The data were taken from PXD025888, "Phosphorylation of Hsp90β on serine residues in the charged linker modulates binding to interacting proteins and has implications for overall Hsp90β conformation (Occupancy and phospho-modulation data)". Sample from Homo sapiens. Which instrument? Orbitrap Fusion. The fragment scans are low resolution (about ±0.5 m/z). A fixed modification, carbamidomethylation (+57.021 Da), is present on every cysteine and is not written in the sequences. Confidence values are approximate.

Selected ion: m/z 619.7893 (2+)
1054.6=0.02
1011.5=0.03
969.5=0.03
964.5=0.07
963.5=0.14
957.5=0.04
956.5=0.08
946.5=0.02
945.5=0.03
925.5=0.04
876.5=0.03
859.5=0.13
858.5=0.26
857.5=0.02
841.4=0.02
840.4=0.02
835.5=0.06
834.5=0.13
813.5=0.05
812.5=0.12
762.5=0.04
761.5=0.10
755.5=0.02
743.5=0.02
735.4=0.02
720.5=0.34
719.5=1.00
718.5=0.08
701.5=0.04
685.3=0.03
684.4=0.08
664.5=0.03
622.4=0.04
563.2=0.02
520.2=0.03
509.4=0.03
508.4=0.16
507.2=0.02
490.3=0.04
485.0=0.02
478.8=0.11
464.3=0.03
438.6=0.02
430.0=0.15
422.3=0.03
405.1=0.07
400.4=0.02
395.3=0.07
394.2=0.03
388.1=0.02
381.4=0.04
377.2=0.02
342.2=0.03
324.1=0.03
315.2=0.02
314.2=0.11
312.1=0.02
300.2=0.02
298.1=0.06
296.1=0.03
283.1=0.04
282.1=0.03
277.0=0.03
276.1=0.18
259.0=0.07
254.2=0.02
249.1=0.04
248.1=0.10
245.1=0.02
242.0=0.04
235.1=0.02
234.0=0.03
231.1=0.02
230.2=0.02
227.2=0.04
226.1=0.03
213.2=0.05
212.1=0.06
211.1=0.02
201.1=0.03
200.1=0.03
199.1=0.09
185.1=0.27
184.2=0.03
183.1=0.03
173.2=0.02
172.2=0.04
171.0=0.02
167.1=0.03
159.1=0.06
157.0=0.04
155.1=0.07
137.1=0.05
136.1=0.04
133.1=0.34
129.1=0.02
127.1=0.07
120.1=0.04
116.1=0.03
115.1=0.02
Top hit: DCEDPNPLIR[+10.0083]
ID confidence: high, 99%
Elemental formula: C44[13C]6H81N11[15N]4O19S; Matched intensity: 42%; Precursor neutral mass: 1237.564 Da; Order not fixed by the main ion series: D1-C2, P7-L8
Labelled peaks: y1-H2O at 167.1; y1 at 185.1; a2 at 248.1; b2 at 276.1; y2 at 298.1; y3-NH3 at 394.2; b3 at 405.1; y4-H2O at 490.3; y4 at 508.4; y4 isotope at 509.4; b4 at 520.2; y5 at 622.4; y6 at 719.5; y6 isotope at 720.5; y7 at 834.5; y7 isotope at 835.5; y8 at 963.5; y8 isotope at 964.5